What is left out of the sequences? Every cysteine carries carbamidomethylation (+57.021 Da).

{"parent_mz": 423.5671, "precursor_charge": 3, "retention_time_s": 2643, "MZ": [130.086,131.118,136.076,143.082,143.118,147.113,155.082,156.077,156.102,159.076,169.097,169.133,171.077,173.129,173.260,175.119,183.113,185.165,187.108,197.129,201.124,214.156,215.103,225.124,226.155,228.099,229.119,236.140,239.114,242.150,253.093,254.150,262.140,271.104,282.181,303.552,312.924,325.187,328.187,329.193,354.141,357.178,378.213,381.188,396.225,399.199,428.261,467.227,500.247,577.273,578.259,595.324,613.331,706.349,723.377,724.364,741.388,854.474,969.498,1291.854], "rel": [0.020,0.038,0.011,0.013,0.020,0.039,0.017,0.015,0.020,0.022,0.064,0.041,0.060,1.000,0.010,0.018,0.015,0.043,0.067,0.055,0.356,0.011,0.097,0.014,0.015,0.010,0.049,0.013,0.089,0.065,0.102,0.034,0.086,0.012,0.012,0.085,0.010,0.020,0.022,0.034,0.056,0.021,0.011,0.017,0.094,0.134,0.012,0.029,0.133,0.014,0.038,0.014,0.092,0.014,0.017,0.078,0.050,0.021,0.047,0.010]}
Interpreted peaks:
* 173.129 = a2+
* 201.124 = b2+
* 399.199 = y3+
* 500.247 = y4+
* 253.093 = internal HN[Deamidated]
* 215.103 = internal VD
* 613.331 = y5+
* 239.114 = internal TH
* 262.140 = y2+
* 724.364 = y6-NH3+
* 187.108 = internal VD-CO
* 242.150 = internal LQ
* 354.141 = internal THN[Deamidated]
* 741.388 = y6+
* 229.119 = internal DL
* 969.498 = y8+
* 147.113 = y1+
* 467.227 = internal LTHN[Deamidated]
* 328.187 = internal LVD
* 357.178 = internal DLQ
* 854.474 = y7+
* 130.086 = y1-NH3+
* 381.188 = y3-H2O+
* 723.377 = y6-H2O+
* 183.113 = b2-H2O+
* 595.324 = y5-H2O+
* 282.181 = b3-H2O+
* 214.156 = internal LQ-CO
Peptide candidates:
#1 SLVDLQLTHN[Deamidated]K (0.99)
Mods: deamidation on N10
Chemical formula: C55H93N15O19
Theoretical neutral mass: 1267.6772 Da
Matched intensity: 75%
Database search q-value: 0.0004
Observed mass: 1267.679 Da

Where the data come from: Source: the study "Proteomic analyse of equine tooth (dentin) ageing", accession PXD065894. This sample is of Equus caballus origin. Conditions of this sample: material: dentin. Cleaved with trypsin. MS instrument: Q Exactive HF.